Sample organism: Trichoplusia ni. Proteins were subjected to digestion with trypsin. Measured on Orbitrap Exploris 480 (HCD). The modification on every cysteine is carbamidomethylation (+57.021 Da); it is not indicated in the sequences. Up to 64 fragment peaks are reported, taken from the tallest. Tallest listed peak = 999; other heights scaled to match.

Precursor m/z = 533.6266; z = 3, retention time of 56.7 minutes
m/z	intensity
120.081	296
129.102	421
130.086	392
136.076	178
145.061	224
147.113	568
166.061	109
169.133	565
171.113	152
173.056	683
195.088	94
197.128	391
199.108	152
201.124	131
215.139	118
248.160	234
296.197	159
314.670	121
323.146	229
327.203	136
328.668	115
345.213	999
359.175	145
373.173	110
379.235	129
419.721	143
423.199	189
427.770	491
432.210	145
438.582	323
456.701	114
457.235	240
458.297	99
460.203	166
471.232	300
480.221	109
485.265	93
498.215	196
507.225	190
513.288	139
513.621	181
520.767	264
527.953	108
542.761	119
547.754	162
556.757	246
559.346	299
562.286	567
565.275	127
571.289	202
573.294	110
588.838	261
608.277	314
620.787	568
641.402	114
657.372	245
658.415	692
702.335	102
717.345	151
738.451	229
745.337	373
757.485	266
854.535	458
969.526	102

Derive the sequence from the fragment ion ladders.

Precursor m/z = 533.6266, charge = 3+, neutral mass = 1597.858 Da.

For the y series, read from the C-terminus and start from water plus a proton (19.018):
y1 147.113: +128.095 = K
y2 248.160: +101.047 = T
y3 345.213: +97.053 = P
y4 458.297: +113.084 = L/I
y5 559.346: +101.049 = T
y6 658.415: +99.069 = V
y7 757.485: +99.070 = V
y8 854.535: +97.050 = P
Gap between the last y ion and the whole peptide (MH+): 744.33 = a gap (residues unknown)

b fragments, read from the N-terminus, starting with one proton (1.007):
b? 173.056: +172.049 = maybe D + G; order not shown
b? 423.199: +250.143 = maybe H + L/I; order not shown
b? 480.221: +57.022 = G
b? 608.277: +128.056 = Q
b? 745.337: +137.060 = H

That gives {172.049}{250.143}GQHPVVTLPTK; these steps do not settle the rest. Any L could be I.

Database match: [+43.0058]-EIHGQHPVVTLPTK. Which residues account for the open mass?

- [+43.0058]-E: calculated 172.048, observed 172.049
- IH: calculated 250.143, observed 250.143
Total: 1597.858 Da calculated, 1597.858 Da from the precursor.

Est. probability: 90%
Fragment ions: 129.102 (y(1)-18), 130.086 (y(1)-17), 145.061 (a(1)), 147.113 (y(1)), 169.133 (internal PV-28), 171.113 (internal PT-28), 173.056 (b(1)), 195.088 (internal HG), 197.128 (internal PV), 199.108 (internal PT), 201.124 (internal VT), 215.139 (internal TL), 248.160 (y(2)), 296.197 (internal PVV), 323.146 (internal HGQ), 327.203 (y(3)-18), 345.213 (y(3)), 373.173 (b(6)^2+), 423.199 (b(3)), 427.770 (y(8)^2+), 438.582 (y(12)^3+), 458.297 (y(4)), 460.203 (internal HGQH), 471.232 (b(8)^2+), 480.221 (b(4)), 520.767 (b(9)^2+), 527.953 (prec-17^3+), 559.346 (y(5)), 562.286 (b(10)-18^2+), 571.289 (b(10)^2+), 588.838 (y(11)^2+), 608.277 (b(5)), 657.372 (y(12)^2+), 658.415 (y(6)), 717.345 (a(6)), 745.337 (b(6)), 757.485 (y(7)), 854.535 (y(8))